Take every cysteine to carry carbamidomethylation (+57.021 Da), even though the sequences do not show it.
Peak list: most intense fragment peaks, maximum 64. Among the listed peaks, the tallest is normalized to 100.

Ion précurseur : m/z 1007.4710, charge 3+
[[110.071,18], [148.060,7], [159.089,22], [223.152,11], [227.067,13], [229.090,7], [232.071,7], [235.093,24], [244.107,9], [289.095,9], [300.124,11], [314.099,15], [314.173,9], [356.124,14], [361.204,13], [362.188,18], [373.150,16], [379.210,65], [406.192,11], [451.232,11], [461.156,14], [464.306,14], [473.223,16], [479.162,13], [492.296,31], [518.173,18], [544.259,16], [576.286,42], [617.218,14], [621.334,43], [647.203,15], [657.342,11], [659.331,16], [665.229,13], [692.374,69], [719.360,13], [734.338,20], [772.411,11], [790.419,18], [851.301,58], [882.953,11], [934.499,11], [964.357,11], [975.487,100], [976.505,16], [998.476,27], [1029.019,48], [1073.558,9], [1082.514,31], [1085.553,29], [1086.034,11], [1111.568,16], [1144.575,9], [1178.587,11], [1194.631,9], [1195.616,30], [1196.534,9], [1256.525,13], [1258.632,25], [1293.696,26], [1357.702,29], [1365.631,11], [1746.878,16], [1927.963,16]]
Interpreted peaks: H immonium at 110.071, y1 at 148.060, y2 at 235.093, int(WG) at 244.107, int(LEA) at 314.173, b3-H2O at 361.204, b3-NH3 at 362.188, int(WGE) at 373.150, b3 at 379.210, int(HLEA) at 451.232, y4-H2O at 461.156, y4 at 479.162, b4 at 492.296, int(PHNNI) at 576.286, b5 at 621.334, y6-H2O at 647.203, y6 at 665.229, b6 at 692.374, b13²⁺ at 719.360, b7-NH3 at 772.411, y7 at 851.301, b16²⁺ at 882.953, b9 at 975.487, b18²⁺ at 1029.019, b19²⁺ at 1085.553, b20²⁺ at 1178.587, y22-NH3²⁺ at 1256.525, b16-H2O at 1746.878, b17 at 1927.963
Putative IDs: {"LQHLEAPADPHNNITIYEIWGEEDSE": "99%"}
Modifications: none
Cleavages seen: 14 of 25
Neutral mass: 3019.391 Da
Order taken from the database: L1-H3, P7-D9, P10-N13, I14-I16, G21-E22, E23-D24

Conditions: The specimen is from Sus scrofa domesticus. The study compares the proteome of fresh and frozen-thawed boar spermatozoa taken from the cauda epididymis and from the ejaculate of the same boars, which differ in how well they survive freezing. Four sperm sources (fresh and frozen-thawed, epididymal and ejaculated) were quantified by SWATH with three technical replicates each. Digestion was done with trypsin. Tandem mass spectra were obtained on TripleTOF 5600.